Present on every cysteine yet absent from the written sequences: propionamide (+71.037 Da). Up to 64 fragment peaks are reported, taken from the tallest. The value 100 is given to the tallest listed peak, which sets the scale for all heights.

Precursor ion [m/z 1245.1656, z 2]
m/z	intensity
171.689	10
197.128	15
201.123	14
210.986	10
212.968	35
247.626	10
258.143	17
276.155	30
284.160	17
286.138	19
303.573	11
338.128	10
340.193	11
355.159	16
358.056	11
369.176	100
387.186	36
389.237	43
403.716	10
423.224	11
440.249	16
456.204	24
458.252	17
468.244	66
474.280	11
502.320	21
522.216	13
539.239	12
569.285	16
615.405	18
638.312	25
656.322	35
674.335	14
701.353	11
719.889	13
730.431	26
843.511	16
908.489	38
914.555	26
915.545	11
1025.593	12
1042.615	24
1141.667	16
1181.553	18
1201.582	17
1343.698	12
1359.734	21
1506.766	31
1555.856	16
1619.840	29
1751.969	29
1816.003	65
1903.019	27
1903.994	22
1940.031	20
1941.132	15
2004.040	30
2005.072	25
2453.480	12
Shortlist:
1. DGLTVTSPVLM(ox)W(diox)VQALDIILEK (confidence 0.90)
Modified residues: oxidation on M11 and dioxidation on W12
Molecular formula: C112H185N25O36S
Calculated monoisotopic mass: 2488.3135 Da
Explained intensity: 64%
Bond coverage: 17 of 21
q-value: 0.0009
Precursor neutral mass: 2488.317 Da
Fragment matches: 197.128 internal PV, 201.123 internal TV, 258.143 a3, 276.155 y2, 284.160 internal SPV, 286.138 b3, 369.176 b4-H2O, 387.186 b4, 389.237 y3, 468.244 b5-H2O, 502.320 y4, 569.285 b6-H2O, 615.405 y5, 656.322 b7-H2O, 674.335 b7, 730.431 y6, 843.511 y7, 908.489 y15++, 914.555 y8, 1025.593 y9-NH3, 1042.615 y9, 1141.667 y10, 1359.734 y11, 1506.766 y12, 1555.856 y13-CH4SO, 1619.840 y13, 1816.003 y15, 1903.019 y16, 2004.040 y17

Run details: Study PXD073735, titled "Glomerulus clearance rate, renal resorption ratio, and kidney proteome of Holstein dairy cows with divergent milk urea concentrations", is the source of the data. The sample was sourced from Bos taurus. Sample conditions: strain: German Holstein; material: kidney cortex and medulla; medium: total mixed ration, 15% crude protein. The peptides result from digestion with trypsin. Instrument for these spectra: Q Exactive HF.